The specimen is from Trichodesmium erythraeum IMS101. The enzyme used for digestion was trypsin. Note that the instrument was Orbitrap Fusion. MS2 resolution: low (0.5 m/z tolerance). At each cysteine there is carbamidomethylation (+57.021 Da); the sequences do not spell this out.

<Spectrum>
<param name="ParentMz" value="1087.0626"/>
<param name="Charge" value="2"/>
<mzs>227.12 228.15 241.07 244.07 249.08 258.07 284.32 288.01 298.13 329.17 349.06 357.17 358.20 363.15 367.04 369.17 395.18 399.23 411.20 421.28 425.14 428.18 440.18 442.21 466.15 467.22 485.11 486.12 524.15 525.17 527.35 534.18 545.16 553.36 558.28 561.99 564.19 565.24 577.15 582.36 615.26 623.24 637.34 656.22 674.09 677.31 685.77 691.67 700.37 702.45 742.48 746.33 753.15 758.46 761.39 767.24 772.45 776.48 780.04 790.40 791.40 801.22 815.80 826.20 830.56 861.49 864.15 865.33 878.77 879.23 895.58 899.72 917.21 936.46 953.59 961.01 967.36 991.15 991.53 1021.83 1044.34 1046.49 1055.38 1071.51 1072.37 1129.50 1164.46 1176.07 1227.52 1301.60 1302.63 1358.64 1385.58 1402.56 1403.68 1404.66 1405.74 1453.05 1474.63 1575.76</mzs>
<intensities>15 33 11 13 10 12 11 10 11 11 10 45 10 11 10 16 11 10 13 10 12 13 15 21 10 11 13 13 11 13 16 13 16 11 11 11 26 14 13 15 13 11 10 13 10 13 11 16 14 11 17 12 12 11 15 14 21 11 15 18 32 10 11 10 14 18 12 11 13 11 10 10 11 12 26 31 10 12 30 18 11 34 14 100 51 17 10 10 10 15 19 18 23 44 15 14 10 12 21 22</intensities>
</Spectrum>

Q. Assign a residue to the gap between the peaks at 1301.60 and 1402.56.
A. The gap comes to 100.96. The residue that fits is threonine (T), residue mass 101.05.

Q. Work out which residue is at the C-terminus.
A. Arginine, i.e. R.

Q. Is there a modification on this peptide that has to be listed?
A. No reportable modification.

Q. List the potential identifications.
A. LNEIETATTEPIAIIGTACR - 99%

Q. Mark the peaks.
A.
  228.15 b2
  329.17 a3
  357.17 b3
  358.20 b3+i
  442.21 a4
  564.19 y5
  677.31 y6
  700.37 b6
  790.40 y7
  861.49 y8
  1071.51 y10
  1072.37 y10+i
  1301.60 y12
  1402.56 y13
  1403.68 y13+i

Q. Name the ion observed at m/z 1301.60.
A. Assignment for m/z 1301.60: y12, i.e. the last 12 residues (TEPIAIIGTACR), charge 1+.